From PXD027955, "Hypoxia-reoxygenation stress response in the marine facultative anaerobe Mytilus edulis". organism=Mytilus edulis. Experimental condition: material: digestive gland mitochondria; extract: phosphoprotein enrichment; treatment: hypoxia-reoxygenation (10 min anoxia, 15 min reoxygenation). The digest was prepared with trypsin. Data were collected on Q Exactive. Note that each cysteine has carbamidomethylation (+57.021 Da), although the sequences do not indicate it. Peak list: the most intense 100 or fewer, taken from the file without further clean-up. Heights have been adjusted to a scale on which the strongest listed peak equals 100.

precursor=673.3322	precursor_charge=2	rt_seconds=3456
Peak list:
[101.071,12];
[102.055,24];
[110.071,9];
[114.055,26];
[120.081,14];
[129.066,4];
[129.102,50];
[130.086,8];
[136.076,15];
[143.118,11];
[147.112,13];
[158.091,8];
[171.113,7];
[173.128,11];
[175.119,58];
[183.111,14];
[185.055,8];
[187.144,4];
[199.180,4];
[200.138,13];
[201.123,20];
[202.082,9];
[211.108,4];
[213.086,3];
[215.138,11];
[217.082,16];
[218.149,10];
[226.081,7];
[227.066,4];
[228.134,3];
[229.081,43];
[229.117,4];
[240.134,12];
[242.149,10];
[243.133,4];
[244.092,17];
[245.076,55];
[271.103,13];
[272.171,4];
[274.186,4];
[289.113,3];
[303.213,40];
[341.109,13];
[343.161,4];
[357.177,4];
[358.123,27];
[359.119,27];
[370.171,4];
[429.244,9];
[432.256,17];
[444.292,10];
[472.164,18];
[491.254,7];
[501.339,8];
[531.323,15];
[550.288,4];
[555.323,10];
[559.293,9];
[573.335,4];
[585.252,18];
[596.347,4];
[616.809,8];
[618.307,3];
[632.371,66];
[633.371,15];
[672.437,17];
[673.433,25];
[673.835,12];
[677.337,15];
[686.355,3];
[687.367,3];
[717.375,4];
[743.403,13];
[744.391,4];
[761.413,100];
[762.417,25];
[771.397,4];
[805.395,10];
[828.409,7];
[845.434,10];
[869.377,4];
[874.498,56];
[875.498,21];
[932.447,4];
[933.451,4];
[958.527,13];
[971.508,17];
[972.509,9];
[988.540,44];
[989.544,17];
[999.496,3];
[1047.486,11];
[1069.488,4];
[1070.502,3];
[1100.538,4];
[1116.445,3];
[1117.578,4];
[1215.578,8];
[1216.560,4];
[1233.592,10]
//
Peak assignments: 175.12 y1, 303.21 y2, 432.26 y3, 531.32 y4, 632.37 y5, 761.41 y6, 874.50 y7, 988.54 y8, 1117.58 y9, 559.29 y9^2, 616.81 y10^2, 114.06 b1, 229.08 b2, 358.12 b3, 472.16 b4, 585.25 b5, 158.09 y1-NH3, 743.40 y6-H2O, 744.39 y6-NH3, 429.24 y7-NH3^2, 971.51 y8-NH3, 550.29 y9-H2O^2, 1215.58 y10-NH3, 173.13 internal TV-CO, 183.11 internal TV-H2O, 200.14 internal NL-CO, 201.12 internal TV, 211.11 internal VE-H2O, 215.14 internal LE-CO, 217.08 internal DE-CO, 226.08 internal EN-H2O, 227.07 internal DE-H2O, 228.13 internal NL, 229.12 internal VE, 243.13 internal LE, 244.09 internal EN, 245.08 internal DE, 341.11 internal DEN-H2O, 357.18 internal ENL, 359.12 internal DEN, 102.06 imm. E, 633.37 y5 iso1, 762.42 y6 iso1, 875.50 y7 iso1, 972.51 y8-NH3 iso1, 989.54 y8 iso1
ID: [+42.0106]-ADENLETVEKR
Confidence: 99%
Modified residues: acetylation on the N-terminus
Monoisotopic mass: 1344.6521 Da
Mass error: -1.7 ppm
Explained intensity: 67%
Bonds covered: 10 of 10
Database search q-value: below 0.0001
Protein match: DCTN3 (MEDL_37441, A0A8S3SUE6)
Taxon: Mytilus edulis
Measured neutral mass: 1344.650 Da
Order taken from the database: none